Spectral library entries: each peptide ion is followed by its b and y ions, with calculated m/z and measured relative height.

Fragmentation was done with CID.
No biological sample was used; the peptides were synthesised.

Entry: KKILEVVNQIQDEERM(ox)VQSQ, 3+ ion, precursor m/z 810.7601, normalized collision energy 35
'234.108','23' <y2>|'242.186','1' <b4++>|'257.197','2' <b2>|'356.242','9' <b6++>|'362.167','29' <y3>|'370.281','8' <b3>|'447.211','2' <y7++>|'461.235','12' <y4>
'462.797','7' <b8++>|'483.365','11' <b4>|'526.827','21' <b9++>|'569.246','26' <y9++>|'583.369','55' <b10++>|'608.271','10' <y5>|'612.408','30' <b5>|'633.275','14' <y10++>
'647.398','51' <b11++>|'704.912','47' <b12++>|'711.476','39' <b6>|'753.846','21' <y12++>|'764.372','41' <y6>|'769.433','56' <b13++>|'833.954','31' <b14++>|'860.402','7' <y14++>
'893.415','25' <y7>|'909.936','18' <y15++>|'912.005','70' <b15++>|'924.588','19' <b8>|'974.457','4' <y16++>|'985.522','89' <b16++>|'1022.457','39' <y8>|'1035.057','559' <b17++>
'1052.646','16' <b9>|'1087.542','7' <y18++>|'1099.086','999' <b18++>|'1137.484','42' <y9>|'1142.602','360' <b19++>|'1151.589','13' <y19++>|'1165.730','24' <b10>|'1265.543','38' <y10>
'1293.789','7' <b11>|'1378.627','7' <y11>|'1408.816','8' <b12>|'1506.685','1' <y12>|'1537.858','1' <b13>|'1666.901','2' <b14>|'1823.002','1' <b15>

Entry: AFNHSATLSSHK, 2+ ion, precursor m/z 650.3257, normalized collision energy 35
'219.113','66' <b2>|'284.172','152' <y2>|'333.156','47' <b3>|'365.169','11' <b7++>|'371.204','107' <y3>|'372.206','110' <y7++>|'415.722','52' <y8++>|'458.236','303' <y4>
'465.227','39' <b9++>|'470.215','260' <b4>|'484.251','366' <y9++>|'508.743','16' <b10++>|'541.273','851' <y10++>|'557.247','510' <b5>|'577.273','361' <b11++>|'614.807','326' <y11++>
'628.284','793' <b6>|'672.367','231' <y6>|'729.331','105' <b7>|'743.405','477' <y7>|'830.437','999' <y8>|'842.416','331' <b8>|'929.448','206' <b9>|'967.496','587' <y9>
'1016.480','148' <b10>|'1081.538','135' <y10>|'1153.538','204' <b11>

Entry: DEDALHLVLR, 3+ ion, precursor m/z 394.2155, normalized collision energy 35
'144.605','1' <y2++>|'175.119','15' <y1>|'194.139','2' <y3++>|'245.077','169' <b2>|'250.681','3' <y4++>|'288.203','112' <y2>|'319.211','145' <y5++>|'341.146','44' <b6++>
'360.104','28' <b3>|'375.753','424' <y6++>|'387.271','70' <y3>|'397.688','2' <b7++>|'411.271','190' <y7++>|'431.141','14' <b4>|'447.222','15' <b8++>|'468.785','999' <y8++>
'500.355','67' <y4>|'533.306','219' <y9++>|'544.225','8' <b5>|'637.414','20' <y5>|'681.284','11' <b6>|'750.498','2' <y6>|'794.368','3' <b7>

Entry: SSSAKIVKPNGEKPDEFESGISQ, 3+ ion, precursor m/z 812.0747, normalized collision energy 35
'231.121','1' <b5++>|'234.108','20' <y2>|'262.103','1' <b3>|'333.140','6' <b4>|'337.198','1' <b7++>|'347.193','3' <y3>|'401.245','1' <b8++>|'404.214','6' <y4>
'449.771','1' <b9++>|'461.235','12' <b5>|'491.246','24' <y5>|'535.304','3' <b11++>|'574.320','35' <b6>|'599.825','14' <b12++>|'620.289','13' <y6>|'663.872','87' <b13++>
'673.388','77' <b7>|'683.312','6' <y12++>|'711.823','6' <y13++>|'712.399','14' <b14++>|'767.357','14' <y7>|'768.844','18' <y14++>|'769.912','112' <b15++>|'801.483','24' <b8>
'817.371','2' <y15++>|'834.434','47' <b16++>|'881.418','19' <y16++>|'896.400','19' <y8>|'898.536','6' <b9>|'907.968','66' <b17++>|'930.952','30' <y17++>|'972.489','191' <b18++>
'987.494','57' <y18++>|'1012.579','6' <b10>|'1016.005','97' <b19++>|'1044.516','154' <b20++>|'1051.542','30' <y19++>|'1069.600','1' <b11>|'1087.060','65' <y20++>|'1101.058','999' <b21++>
'1108.479','30' <y10>|'1130.576','14' <y21++>|'1144.574','408' <b22++>|'1198.643','10' <b12>|'1236.574','6' <y11>|'1326.738','4' <b13>|'1365.617','3' <y12>|'1422.638','3' <y13>
'1423.790','2' <b14>|'1536.681','1' <y14>|'1538.817','1' <b15>|'1633.734','1' <y15>|'1667.860','1' <b16>

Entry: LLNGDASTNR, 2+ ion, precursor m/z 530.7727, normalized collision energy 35
'175.119','36' <y1>|'227.175','190' <b2>|'289.162','27' <y2>|'332.156','3' <y6++>|'341.218','82' <b3>|'360.667','9' <y7++>|'390.210','72' <y3>|'398.240','24' <b4>
'417.689','247' <y8++>|'474.231','135' <y9++>|'477.242','178' <y4>|'513.267','308' <b5>|'548.279','220' <y5>|'584.304','42' <b6>|'663.306','106' <y6>|'671.336','26' <b7>
'720.327','235' <y7>|'772.384','13' <b8>|'834.370','999' <y8>|'886.427','29' <b9>|'947.454','13' <y9>

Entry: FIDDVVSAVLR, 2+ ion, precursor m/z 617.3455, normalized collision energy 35
'175.119','8' <y1>|'261.160','153' <b2>|'273.174','1' <y5++>|'288.203','105' <y2>|'322.708','1' <y6++>|'372.242','3' <y7++>|'376.187','84' <b3>|'387.271','146' <y3>
'458.309','194' <y4>|'487.269','3' <y9++>|'491.214','120' <b4>|'543.811','5' <y10++>|'545.341','610' <y5>|'590.282','418' <b5>|'644.409','999' <y6>|'689.350','223' <b6>
'743.477','136' <y7>|'776.383','79' <b7>|'847.420','66' <b8>|'858.504','126' <y8>|'946.488','75' <b9>|'973.531','819' <y9>|'1059.572','44' <b10>|'1086.615','12' <y10>

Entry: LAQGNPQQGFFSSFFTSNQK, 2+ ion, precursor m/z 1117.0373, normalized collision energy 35
'313.187','8' <b3>|'370.208','15' <b4>|'389.214','52' <y3>|'476.246','240' <y4>|'484.251','233' <b5>|'577.294','408' <y5>|'581.304','54' <b6>|'670.320','48' <y11++>
'709.363','165' <b7>|'724.362','695' <y6>|'762.859','16' <y13++>|'826.889','35' <y14++>|'837.421','359' <b8>|'871.431','268' <y7>|'875.415','838' <y15++>|'894.443','160' <b9>
'932.437','151' <y16++>|'958.463','398' <y8>|'960.947','268' <y17++>|'1024.977','585' <y18++>|'1041.511','490' <b10>|'1045.495','884' <y9>|'1060.495','285' <y19++>|'1188.580','284' <b11>
'1192.563','895' <y10>|'1275.612','160' <b12>|'1339.632','262' <y11>|'1362.644','72' <b13>|'1396.653','954' <y12>|'1509.712','277' <b14>|'1524.712','298' <y13>|'1652.770','62' <y14>
'1656.781','96' <b15>|'1749.823','999' <y15>|'1757.828','103' <b16>|'1844.860','28' <b17>|'1863.866','37' <y16>|'1920.887','38' <y17>|'1958.903','38' <b18>

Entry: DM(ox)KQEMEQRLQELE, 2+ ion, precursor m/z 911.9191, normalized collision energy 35
'261.145','4' <y2>|'263.070','8' <b2>|'390.187','9' <y3>|'391.165','20' <b3>|'458.248','4' <y7++>|'518.246','38' <y4>|'519.223','41' <b4>|'588.290','13' <y9++>
'596.758','18' <b9++>|'631.330','41' <y5>|'648.266','42' <b5>|'653.300','38' <b10++>|'717.329','132' <b11++>|'779.306','51' <b6>|'780.888','362' <y12++>|'781.851','395' <b12++>
'787.431','124' <y6>|'838.393','693' <b13++>|'854.406','999' <y13++>|'915.489','38' <y7>

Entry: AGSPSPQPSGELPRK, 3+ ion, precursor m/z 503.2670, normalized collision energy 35
'147.113','2' <y1>|'200.637','1' <y3++>|'216.098','161' <b3>|'257.179','49' <y4++>|'303.214','1' <y2>|'313.151','13' <b4>|'321.700','3' <y5++>|'350.211','9' <y6++>
'393.727','60' <y7++>|'400.183','47' <b5>|'400.267','47' <y3>|'442.253','49' <y8++>|'497.235','886' <b6>|'506.283','2' <y9++>|'513.351','6' <y4>|'554.809','205' <y10++>
'598.325','228' <y11++>|'625.294','5' <b7>|'642.393','6' <y5>|'646.852','999' <y12++>|'681.344','17' <b14++>|'690.367','122' <y13++>|'699.415','9' <y6>|'718.878','30' <y14++>
'786.447','5' <y7>|'809.379','1' <b9>|'883.500','9' <y8>|'995.443','1' <b11>|'1011.558','1' <y9>

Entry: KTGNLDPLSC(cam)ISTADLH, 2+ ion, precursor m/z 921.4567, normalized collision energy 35
'269.161','40' <y2>|'287.171','3' <b3>|'384.188','69' <y3>|'401.214','16' <b4>|'420.235','3' <b8++>|'455.225','40' <y4>|'502.229','18' <y9++>|'514.298','59' <b5>
'556.273','49' <y5>|'600.308','9' <b11++>|'607.298','28' <y11++>|'629.325','738' <b6>|'643.305','166' <y6>|'694.348','11' <b13++>|'721.353','21' <y13++>|'726.378','10' <b7>
'729.867','16' <b14++>|'756.389','54' <y7>|'778.375','20' <y14++>|'787.380','58' <b15++>|'806.885','11' <y15++>|'839.462','109' <b8>|'843.922','72' <b16++>|'857.409','100' <y16++>
'926.494','32' <b9>|'1003.451','145' <y9>|'1086.525','44' <b10>|'1116.535','25' <y10>|'1199.609','159' <b11>|'1213.588','999' <y11>|'1286.641','52' <b12>|'1328.615','121' <y12>
'1387.689','38' <b13>|'1441.699','36' <y13>|'1458.726','62' <b14>|'1555.742','21' <y14>|'1573.753','211' <b15>|'1612.764','25' <y15>|'1686.837','233' <b16>|'1713.811','10' <y16>

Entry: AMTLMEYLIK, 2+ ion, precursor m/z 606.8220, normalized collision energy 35
'203.085','142' <b2>|'260.197','156' <y2>|'304.133','199' <b3>|'333.197','2' <y5++>|'373.281','108' <y3>|'398.717','9' <y6++>|'417.217','149' <b4>|'455.259','22' <y7++>
'536.344','259' <y4>|'548.257','137' <b5>|'571.303','78' <y9++>|'665.387','425' <y5>|'677.300','139' <b6>|'796.427','988' <y6>|'840.363','78' <b7>|'909.511','401' <y7>
'953.447','217' <b8>|'1010.559','999' <y8>|'1066.531','347' <b9>|'1141.600','1' <y9>